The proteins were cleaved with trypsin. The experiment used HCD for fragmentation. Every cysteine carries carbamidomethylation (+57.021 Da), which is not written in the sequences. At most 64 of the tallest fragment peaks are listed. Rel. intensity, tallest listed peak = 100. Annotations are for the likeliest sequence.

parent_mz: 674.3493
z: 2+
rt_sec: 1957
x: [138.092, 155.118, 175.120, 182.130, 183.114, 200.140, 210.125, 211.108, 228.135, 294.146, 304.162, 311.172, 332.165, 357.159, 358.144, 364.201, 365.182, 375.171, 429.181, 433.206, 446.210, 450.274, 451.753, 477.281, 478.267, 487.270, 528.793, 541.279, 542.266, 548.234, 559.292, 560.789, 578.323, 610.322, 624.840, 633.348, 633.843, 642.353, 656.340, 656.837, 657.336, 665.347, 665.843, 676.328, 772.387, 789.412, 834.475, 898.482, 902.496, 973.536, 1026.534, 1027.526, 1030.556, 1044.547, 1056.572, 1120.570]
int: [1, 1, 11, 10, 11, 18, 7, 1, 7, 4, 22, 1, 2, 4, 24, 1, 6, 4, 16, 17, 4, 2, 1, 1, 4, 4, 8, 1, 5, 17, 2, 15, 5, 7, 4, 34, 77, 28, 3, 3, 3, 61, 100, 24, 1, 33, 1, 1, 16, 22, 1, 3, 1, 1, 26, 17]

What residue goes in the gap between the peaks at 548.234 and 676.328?
Gap of 128.094 observed, consistent with residue mass 128.095 for lysine (K).

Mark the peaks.
- 175.120: y1 +R
- 304.162: y2 +E
- 433.206: y3 +E
- 548.234: y4 +D
- 676.328: y5 +K
- 789.412: y6 +L
- 902.496: y7 +L
- 451.753: y7++
- 973.536: y8 +A
- 487.270: y8++
- 1120.570: y9 +M[+15.9949]
- 560.789: y9++
- 610.322: y10++ +V
- 228.135: b2 +QV
- 375.171: b3 +M[+15.9949]
- 446.210: b4 +A
- 559.292: b5 +L
- 1044.547: b9
- 772.387: y6-NH3
- 478.267: y8-H2O++
- 1056.572: y9-CH4SO
- 528.793: y9-CH4SO++
- 578.323: y10-CH4SO++
- 210.125: b2-H2O
- 211.108: b2-NH3
- 311.172: b3-CH4SO
- 357.159: b3-H2O
- 358.144: b3-NH3
- 429.181: b4-NH3
- 541.279: b5-H2O
- 542.266: b5-NH3
- 898.482: b8-NH3
- 1026.534: b9-H2O
- 1027.526: b9-NH3
- 200.140: a2
- 642.353: precursor-CH4SO++
- 665.347: precursor-H2O++
- 665.843: precursor-NH3++
- 332.165: internal-M[+15.9949]AL

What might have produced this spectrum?
QVM[+15.9949]ALLKDEER
Estimated probability: 90%
Lower-ranked matches: none close